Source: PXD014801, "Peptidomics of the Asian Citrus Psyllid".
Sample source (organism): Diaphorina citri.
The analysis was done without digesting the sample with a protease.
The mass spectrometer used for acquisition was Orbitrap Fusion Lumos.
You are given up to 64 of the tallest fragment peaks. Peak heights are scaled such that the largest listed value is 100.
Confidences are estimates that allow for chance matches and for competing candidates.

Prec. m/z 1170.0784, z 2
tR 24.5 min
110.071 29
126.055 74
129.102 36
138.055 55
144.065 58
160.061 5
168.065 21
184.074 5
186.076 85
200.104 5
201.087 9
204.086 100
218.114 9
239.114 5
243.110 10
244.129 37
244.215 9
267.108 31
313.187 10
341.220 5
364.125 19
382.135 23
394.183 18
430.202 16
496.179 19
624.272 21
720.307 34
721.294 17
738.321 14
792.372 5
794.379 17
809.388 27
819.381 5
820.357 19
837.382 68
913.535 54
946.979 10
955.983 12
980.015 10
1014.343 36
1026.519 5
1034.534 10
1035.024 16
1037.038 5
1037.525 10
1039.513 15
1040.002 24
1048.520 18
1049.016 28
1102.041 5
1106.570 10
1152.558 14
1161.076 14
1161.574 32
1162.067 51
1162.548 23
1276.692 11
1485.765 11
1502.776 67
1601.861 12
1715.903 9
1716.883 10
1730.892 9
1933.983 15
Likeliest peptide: HEDNKNVPETFDARKKWPQ (99%)
Chemical formula: C103H155N31O32
Calculated monoisotopic mass: 2338.1454 Da
Matched intensity: 51%
Cleavages seen: 10 of 18
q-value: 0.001
Precursor neutral mass: 2338.142 Da
Residues the ladder does not order: H1-E2, P8-E9, T10-D12, A13-K16, P18-Q19
Marked peaks: imm H = 110.071, a2+ = 239.114, y2+ = 244.129, b2+ = 267.108, b3-H2O+ = 364.125, b3+ = 382.135, y3+ = 430.202, b4+ = 496.179, b5+ = 624.272, b6-H2O+ = 720.307, b6-NH3+ = 721.294, b6+ = 738.321, a7+ = 809.388, b7-H2O+ = 819.381, b7-NH3+ = 820.357, b7+ = 837.382, y7+ = 913.535, b16-NH3++ = 946.979, y17++ = 1037.038, b17-H2O++ = 1039.513, b17-NH3++ = 1040.002, b17++ = 1048.520, b17++ isotope = 1049.016, parent-H2O++ = 1161.076, parent-NH3++ = 1161.574, parent-NH3++ isotope = 1162.067, y10+ = 1276.692, y12-NH3+ = 1485.765, y12+ = 1502.776, y13+ = 1601.861, y14+ = 1715.903